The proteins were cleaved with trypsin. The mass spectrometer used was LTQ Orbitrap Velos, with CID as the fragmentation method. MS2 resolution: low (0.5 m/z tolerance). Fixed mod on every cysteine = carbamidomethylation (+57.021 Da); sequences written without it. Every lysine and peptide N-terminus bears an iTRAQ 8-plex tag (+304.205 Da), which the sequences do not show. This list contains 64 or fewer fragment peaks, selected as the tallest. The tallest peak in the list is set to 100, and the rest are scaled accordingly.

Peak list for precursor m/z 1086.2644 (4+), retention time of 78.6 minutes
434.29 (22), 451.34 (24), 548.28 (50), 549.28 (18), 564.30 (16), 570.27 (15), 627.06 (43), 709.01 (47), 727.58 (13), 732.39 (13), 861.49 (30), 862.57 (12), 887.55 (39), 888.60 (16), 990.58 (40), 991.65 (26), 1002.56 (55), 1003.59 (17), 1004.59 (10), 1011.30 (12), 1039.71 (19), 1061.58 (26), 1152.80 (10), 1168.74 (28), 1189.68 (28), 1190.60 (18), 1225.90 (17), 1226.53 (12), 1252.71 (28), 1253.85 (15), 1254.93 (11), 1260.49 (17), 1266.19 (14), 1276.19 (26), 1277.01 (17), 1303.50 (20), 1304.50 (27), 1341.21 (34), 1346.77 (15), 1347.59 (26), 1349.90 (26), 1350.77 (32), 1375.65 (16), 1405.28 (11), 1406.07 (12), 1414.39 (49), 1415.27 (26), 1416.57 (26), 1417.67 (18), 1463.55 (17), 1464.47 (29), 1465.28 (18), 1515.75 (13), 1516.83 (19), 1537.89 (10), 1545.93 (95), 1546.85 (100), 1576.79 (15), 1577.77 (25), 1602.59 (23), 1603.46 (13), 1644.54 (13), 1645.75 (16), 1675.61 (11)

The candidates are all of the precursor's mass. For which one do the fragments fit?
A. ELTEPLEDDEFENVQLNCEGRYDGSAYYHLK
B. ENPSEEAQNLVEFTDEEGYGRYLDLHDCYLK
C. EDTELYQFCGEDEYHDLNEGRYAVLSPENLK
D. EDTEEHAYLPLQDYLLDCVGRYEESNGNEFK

Answer: B, ENPSEEAQNLVEFTDEEGYGRYLDLHDCYLK. Counting the matched b and y ions gives 8 for A, 29 for B, 14 for C and 8 for D.

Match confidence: 90%
Identified fragments: 1545.93 b24++ | 1002.56 y5 | 548.28 b2 | 1414.39 y20++ | 709.01 b10++ | 627.06 y7++ | 990.58 b6 | 887.55 y4 | 861.49 b5 | 1252.71 y7 | 1189.68 b8 | 991.65 b6 iso1 | 1349.90 y19++ | 1276.19 y18++ | 1061.58 b7 | 451.34 y1 | 1602.59 b25++ | 434.29 b1 | 1190.60 b8 iso1 | 549.28 b2 iso1 | 1225.90 y17++ | 1003.59 y5 iso1 | 888.60 y4 iso1 | 564.30 y2 | 1253.85 y7 iso1 | 1515.75 b11 | 727.58 y3 | 732.39 b4 | 862.57 b5 iso1 | 1405.28 y20-H2O++